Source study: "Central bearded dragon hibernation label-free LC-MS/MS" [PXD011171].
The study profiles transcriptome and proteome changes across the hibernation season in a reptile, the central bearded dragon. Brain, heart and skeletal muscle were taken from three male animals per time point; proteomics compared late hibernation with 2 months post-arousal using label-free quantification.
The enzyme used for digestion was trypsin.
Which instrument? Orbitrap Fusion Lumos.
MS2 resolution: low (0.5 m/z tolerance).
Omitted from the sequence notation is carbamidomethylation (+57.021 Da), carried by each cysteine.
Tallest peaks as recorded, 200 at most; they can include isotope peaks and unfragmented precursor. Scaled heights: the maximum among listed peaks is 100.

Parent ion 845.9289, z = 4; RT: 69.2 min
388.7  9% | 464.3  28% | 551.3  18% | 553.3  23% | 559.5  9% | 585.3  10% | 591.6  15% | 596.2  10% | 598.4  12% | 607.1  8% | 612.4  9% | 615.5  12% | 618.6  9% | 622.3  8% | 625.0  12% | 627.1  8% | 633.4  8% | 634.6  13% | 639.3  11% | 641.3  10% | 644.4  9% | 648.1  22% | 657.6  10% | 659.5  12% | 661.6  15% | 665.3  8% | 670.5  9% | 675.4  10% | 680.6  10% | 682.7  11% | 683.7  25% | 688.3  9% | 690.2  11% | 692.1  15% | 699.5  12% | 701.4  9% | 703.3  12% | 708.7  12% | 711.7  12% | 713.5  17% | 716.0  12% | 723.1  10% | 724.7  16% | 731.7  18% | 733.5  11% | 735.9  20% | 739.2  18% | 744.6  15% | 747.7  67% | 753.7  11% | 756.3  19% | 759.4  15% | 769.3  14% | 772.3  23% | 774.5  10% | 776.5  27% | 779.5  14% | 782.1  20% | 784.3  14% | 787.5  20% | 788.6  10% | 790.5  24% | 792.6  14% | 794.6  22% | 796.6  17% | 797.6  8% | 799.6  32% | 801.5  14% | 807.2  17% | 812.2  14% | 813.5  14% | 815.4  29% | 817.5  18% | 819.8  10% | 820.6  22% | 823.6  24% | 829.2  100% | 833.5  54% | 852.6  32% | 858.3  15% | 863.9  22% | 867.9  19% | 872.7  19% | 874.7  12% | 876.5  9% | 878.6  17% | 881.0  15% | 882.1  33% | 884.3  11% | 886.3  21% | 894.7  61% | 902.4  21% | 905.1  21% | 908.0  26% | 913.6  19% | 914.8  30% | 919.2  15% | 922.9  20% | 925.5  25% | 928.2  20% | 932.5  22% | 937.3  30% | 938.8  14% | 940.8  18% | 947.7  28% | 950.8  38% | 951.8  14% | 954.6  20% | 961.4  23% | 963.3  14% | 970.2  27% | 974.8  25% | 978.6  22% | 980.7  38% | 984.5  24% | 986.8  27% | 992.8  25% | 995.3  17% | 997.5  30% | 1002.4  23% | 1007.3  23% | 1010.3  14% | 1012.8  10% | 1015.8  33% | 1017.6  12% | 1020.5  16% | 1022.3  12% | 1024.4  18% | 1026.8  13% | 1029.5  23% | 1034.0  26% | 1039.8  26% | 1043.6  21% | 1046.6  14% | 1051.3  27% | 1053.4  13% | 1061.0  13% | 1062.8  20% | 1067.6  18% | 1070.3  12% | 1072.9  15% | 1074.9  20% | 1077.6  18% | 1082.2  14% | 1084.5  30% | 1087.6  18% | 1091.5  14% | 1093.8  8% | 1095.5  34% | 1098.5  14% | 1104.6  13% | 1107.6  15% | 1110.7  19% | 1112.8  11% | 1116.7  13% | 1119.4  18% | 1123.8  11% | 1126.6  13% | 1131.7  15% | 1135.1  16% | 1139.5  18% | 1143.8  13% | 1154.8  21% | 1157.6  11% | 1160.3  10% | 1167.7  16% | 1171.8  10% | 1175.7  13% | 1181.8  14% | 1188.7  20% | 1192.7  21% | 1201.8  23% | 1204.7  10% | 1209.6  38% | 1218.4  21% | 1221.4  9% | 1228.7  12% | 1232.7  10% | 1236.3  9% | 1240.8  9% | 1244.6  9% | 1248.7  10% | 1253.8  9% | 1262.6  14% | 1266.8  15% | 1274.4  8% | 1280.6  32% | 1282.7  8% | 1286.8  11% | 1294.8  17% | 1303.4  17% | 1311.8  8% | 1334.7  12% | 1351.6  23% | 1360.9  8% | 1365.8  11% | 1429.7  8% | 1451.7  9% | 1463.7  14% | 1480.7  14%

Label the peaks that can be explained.
m/z 464.3: y4
m/z 551.3: y5
m/z 776.5: y7
m/z 833.5: y8
m/z 980.7: y9
m/z 1095.5: y10
m/z 1209.6: y11
m/z 1280.6: y12
m/z 1351.6: y13
m/z 1480.7: y14
m/z 1294.8: b12
m/z 1365.8: b13
m/z 747.7: b14²⁺
m/z 829.2: b15²⁺
m/z 894.7: b16²⁺
m/z 950.8: b17²⁺
m/z 1015.8: b18²⁺
m/z 1051.3: b19²⁺
m/z 1143.8: b21²⁺
m/z 1303.4: b24²⁺

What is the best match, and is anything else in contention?
KVPSRVTNGELLAQYMIEAANDFGPQSPYGK
ID confidence: 0.99